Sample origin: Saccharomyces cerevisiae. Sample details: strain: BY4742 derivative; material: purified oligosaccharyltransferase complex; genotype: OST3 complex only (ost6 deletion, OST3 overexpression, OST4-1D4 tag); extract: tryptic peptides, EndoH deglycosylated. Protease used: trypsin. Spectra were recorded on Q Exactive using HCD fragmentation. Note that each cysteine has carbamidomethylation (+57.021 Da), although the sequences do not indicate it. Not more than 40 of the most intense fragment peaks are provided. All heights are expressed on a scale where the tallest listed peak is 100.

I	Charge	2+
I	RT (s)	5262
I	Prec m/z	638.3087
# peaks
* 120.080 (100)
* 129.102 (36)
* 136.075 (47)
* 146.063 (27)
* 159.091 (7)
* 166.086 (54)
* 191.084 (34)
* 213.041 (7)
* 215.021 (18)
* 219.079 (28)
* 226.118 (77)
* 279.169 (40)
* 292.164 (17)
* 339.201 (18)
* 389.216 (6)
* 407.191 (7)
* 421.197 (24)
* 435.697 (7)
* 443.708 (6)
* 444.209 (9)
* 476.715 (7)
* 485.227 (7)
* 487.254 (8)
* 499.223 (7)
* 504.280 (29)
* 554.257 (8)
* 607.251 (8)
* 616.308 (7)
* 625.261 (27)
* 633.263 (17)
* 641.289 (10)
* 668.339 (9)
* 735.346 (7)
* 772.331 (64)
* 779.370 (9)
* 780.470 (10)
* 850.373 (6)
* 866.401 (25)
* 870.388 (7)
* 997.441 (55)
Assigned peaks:
166.086,y(1) +F
279.169,y(2) +L
504.280,y(4) +PQ
219.079,b(2) +MS
625.261,b(5) +YKD
772.331,b(6) +F
997.441,b(8) +PQ
499.223,b(8)^2+
389.216,y(3)-H2O
487.254,y(4)-NH3
607.251,b(5)-H2O
191.084,a(2)
226.118,internal PQ
292.164,internal YK
339.201,internal PQL
407.191,internal YKD
554.257,internal YKDF
120.080,imm. F
136.075,imm. Y
Proposed sequence: MSYKDFPQLF
Match probability: 99%
PTMs: none
Chemical formula: C61H86N12O16S
Share of listed intensity explained: 71%
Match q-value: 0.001
From protein: Dolichyl-diphosphooligosaccharide--protein glycosyltransferase subunit STT3 (STT3, P39007)
Location: 632-641
Observed mass: 1274.603 Da
Cleavage: one end was not made by the enzyme